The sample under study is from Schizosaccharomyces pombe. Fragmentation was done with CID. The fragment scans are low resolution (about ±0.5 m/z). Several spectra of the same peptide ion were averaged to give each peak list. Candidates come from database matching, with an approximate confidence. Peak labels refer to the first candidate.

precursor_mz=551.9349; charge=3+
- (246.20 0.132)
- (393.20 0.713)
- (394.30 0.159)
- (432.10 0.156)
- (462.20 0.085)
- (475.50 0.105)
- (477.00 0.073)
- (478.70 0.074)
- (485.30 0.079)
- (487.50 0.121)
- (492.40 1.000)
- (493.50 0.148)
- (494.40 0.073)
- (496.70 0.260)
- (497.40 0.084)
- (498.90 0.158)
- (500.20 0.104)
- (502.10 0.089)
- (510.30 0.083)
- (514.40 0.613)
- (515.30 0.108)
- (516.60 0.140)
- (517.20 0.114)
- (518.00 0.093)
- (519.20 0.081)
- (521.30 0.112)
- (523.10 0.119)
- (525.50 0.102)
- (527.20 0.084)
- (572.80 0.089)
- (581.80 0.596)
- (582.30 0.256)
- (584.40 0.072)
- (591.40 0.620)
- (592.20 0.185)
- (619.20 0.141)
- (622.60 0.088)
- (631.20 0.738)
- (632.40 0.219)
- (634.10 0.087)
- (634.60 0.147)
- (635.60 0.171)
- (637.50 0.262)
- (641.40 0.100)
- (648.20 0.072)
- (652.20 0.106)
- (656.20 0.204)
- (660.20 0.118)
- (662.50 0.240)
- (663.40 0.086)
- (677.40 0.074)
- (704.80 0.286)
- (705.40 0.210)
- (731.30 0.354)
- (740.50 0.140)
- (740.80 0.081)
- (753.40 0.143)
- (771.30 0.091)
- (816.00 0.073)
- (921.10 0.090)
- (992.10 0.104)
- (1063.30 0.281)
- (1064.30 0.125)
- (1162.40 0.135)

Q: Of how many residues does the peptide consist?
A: 16 residues in total.

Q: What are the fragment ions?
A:
492.40 y(4)
631.20 b(13)(2+)
393.20 y(3)
591.40 y(5)
581.80 b(12)(2+)
731.30 b(15)-18(2+)
704.80 b(14)(2+)
1063.30 b(11)
496.70 b(10)(2+)
662.50 y(6)
394.30 y(3) iso1
432.10 b(4)
493.50 y(4) iso1
740.50 b(15)(2+)
1162.40 b(12)
246.20 y(2)
1064.30 b(11) iso1
572.80 b(12)-18(2+)
634.10 b(6)
663.40 y(6) iso1

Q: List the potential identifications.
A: ASC(cam)IDSTADAAVVFAR
ID confidence: very strong

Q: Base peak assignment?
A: m/z 492.40 is due to y(4), that is, the last 4 residues (VFAR), charge 1+.

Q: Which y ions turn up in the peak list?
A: y2, y3, y4, y5 and y6.